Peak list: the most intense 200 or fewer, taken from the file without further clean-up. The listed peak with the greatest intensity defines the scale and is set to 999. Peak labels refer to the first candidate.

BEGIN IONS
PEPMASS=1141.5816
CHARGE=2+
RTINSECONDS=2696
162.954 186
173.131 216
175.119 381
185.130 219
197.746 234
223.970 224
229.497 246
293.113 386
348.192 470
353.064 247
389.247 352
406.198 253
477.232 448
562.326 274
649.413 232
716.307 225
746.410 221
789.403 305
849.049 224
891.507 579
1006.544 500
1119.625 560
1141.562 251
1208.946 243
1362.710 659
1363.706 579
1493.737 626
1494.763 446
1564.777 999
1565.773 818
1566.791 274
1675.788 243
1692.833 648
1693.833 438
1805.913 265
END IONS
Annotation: 1564.777 (y13), 1565.773 (y13 isotope), 1362.710 (y11), 1692.833 (y14), 1493.737 (y12), 891.507 (y7), 1363.706 (y11 isotope), 1119.625 (y9), 1006.544 (y8), 348.192 (b3), 477.232 (b4), 1693.833 (y14 isotope), 293.113 (internal YE), 175.119 (y1), 389.247 (y3), 789.403 (b7), 1805.913 (y15), 406.198 (internal LYE), 1675.788 (y14-NH3), 649.413 (y5), 746.410 (y6-NH3), 185.130 (b2)
Candidates:
  ALYELQAMNELDQNLFTLR - very strong, 99%
Modifications: none; Chemical formula: C101H160N26O32S; Calculated mass: 2281.1413 Da; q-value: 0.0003; Neutral mass: 2281.149 Da; Residues the ladder does not order: A1-L2, N9-E10, Q13-N14, L15-F16, T17-L18

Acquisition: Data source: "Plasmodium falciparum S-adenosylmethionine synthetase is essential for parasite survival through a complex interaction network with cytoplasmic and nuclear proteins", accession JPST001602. Sample conditions: organism: Plasmodium falciparum; strain: NF54; extract: streptavidin pull-down of biotinylated proteins; method: nanoLC-MS/MS Orbitrap Exploris 480 DDA positive mode. Proteolysis was carried out with trypsin. Precursors were fragmented using HCD.